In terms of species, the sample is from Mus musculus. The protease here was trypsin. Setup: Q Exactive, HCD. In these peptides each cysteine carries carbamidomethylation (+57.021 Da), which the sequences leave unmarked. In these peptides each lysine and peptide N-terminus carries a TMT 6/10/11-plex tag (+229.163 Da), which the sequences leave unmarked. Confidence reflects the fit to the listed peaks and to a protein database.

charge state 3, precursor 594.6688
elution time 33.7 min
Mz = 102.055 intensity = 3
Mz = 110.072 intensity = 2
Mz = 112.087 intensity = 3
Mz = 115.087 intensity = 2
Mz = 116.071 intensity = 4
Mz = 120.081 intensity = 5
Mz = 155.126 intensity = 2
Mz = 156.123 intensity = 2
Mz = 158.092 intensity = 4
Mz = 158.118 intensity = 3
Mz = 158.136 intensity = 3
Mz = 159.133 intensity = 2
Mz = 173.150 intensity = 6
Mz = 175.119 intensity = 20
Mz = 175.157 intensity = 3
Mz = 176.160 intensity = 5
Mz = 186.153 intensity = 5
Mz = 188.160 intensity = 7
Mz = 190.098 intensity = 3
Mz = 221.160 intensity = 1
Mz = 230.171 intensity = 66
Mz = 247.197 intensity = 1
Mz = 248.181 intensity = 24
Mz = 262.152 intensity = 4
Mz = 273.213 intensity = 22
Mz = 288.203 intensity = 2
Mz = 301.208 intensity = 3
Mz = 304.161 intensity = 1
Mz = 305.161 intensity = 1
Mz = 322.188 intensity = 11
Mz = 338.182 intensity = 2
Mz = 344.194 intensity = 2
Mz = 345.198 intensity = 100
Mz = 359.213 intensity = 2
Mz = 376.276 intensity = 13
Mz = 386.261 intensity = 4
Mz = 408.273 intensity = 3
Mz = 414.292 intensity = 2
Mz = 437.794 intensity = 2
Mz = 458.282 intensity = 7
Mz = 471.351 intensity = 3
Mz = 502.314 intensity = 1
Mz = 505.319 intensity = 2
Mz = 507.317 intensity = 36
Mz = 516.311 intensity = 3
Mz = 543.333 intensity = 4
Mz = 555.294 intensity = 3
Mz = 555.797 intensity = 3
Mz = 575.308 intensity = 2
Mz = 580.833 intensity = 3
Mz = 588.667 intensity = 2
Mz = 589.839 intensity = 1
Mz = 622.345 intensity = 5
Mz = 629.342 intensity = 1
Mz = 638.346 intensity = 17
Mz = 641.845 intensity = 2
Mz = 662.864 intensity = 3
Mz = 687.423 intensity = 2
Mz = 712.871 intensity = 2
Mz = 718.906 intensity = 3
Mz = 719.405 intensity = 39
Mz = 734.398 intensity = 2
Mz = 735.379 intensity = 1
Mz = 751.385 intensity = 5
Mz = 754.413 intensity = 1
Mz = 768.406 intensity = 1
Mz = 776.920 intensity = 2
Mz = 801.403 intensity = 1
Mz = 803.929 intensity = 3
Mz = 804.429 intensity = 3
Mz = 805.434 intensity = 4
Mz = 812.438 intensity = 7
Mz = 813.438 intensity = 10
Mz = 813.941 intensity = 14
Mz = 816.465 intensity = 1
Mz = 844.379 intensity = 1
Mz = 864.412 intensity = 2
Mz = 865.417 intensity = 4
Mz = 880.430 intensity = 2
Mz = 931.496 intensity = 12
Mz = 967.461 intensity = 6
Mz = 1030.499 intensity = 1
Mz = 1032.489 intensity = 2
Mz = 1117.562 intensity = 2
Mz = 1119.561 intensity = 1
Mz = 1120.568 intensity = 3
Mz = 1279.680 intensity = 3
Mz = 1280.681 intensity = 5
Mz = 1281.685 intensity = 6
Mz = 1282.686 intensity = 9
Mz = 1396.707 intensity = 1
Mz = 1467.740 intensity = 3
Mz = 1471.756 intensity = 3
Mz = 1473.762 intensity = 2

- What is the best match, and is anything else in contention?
    N[Deamidated]LKSEEDMK - 99%

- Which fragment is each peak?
  b1: 345.198
intact tag: 230.171
y8++: 719.405
y2: 507.317
b7++: 638.346
y1: 376.276
b2: 458.282
y6: 967.461
y3: 622.345
y4: 751.385
b5++: 516.311
y7++: 662.864
b6++: 580.833
immonium E: 102.055
b3++: 408.273
internal LKSE: 687.423
y5: 880.430
precursor-H2O+++: 588.667
b7-H2O++: 629.342

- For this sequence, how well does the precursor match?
  Theoretical m/z = 594.6689, thus error = -0.2 ppm.